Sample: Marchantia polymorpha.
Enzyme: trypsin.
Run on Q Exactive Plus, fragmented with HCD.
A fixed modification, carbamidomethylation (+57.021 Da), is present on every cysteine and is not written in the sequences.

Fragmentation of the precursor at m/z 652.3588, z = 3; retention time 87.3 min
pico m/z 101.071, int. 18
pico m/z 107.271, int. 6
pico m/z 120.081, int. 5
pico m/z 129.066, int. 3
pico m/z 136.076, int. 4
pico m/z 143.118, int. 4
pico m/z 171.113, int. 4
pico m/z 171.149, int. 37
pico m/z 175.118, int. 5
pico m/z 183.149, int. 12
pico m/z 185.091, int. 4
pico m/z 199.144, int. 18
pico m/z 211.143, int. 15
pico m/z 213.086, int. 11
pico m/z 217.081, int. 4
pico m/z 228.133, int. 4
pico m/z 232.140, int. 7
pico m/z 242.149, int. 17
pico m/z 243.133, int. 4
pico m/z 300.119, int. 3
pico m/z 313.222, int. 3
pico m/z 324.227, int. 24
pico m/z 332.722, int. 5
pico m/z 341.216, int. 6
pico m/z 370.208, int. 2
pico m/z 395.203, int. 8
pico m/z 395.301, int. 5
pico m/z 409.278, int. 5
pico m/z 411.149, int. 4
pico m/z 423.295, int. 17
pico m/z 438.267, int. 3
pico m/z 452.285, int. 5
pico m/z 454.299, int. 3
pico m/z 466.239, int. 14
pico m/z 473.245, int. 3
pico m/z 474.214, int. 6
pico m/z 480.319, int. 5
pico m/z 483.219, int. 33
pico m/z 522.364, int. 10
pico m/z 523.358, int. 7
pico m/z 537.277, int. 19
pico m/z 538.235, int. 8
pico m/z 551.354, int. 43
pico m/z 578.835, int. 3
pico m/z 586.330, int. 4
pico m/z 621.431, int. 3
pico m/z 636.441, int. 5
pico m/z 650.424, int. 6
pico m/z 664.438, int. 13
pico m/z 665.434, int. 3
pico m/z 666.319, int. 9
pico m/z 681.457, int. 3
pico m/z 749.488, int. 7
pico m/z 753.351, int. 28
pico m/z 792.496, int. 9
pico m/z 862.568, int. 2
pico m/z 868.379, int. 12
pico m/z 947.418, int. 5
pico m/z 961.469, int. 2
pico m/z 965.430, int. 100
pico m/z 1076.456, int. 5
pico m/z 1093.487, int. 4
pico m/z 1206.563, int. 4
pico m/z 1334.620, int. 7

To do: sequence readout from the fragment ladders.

Taking the precursor at m/z 652.3588 with its charge of 3+, we get a neutral mass of 1954.055 Da.

y ions in order from the C-terminus, measured from water plus a proton (19.018):
y1 175.118: +156.100 = R
y2 232.140: +57.022 = G
y3 395.203: +163.063 = Y
y4 466.239: +71.036 = A
y5 537.277: +71.038 = A
y6 666.319: +129.042 = E
y7 753.351: +87.032 = S
y8 868.379: +115.028 = D
y9 965.430: +97.051 = P
y10 1093.487: +128.057 = Q
y11 1206.563: +113.076 = L/I
y ion 1334.620: +128.057 = possibly Q, or A + G
Step from the final y ion to the whole peptide (MH+): 620.44 = an unresolved gap

b ladder, starting at 1.007 for a proton, read from the N-terminus:
b2 199.144: +198.137 = tentatively V + V
b4 409.278: +210.134 = possibly L/I + P
b5 522.364: +113.086 = L/I
b6 621.431: +99.067 = V
b ion 749.488: +128.057 = possibly Q, or A + G
b ion 862.568: +113.080 = L/I

Partial sequence: <gap 198.137><gap 210.134>LV<gap 128.057>LQPDSEAAYGR. Each L may be isoleucine.

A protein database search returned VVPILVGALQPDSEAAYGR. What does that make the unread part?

The gap of 198.137 is VV, calculated 198.137.
The gap of 210.134 is PI, calculated 210.137.
The gap of 128.057 is GA, calculated 128.059.
Peptide mass: 1954.052 Da (calculated).

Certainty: 0.99
Annotation:
101.071 imm. Q
129.066 internal GA
136.076 imm. Y
171.149 a2
175.118 y1
183.149 internal PI-CO
185.091 internal PD-CO
199.144 b2
211.143 internal PI
213.086 internal PD
217.081 internal SE
228.133 internal VGA
232.140 y2
242.149 internal LQ
300.119 internal PDS
324.227 internal PIL
341.216 internal LVGA
370.208 internal GALQ
395.203 y3
409.278 b4
423.295 internal VPIL
466.239 y4
474.214 y9-H2O^2
480.319 internal PILVG
483.219 y9^2
522.364 b5
537.277 y5
551.354 internal PILVGA
621.431 b6
666.319 y6
749.488 b8
753.351 y7
862.568 b9
868.379 y8
947.418 y9-H2O
965.430 y9
1076.456 y10-NH3
1093.487 y10
1206.563 y11
1334.620 y13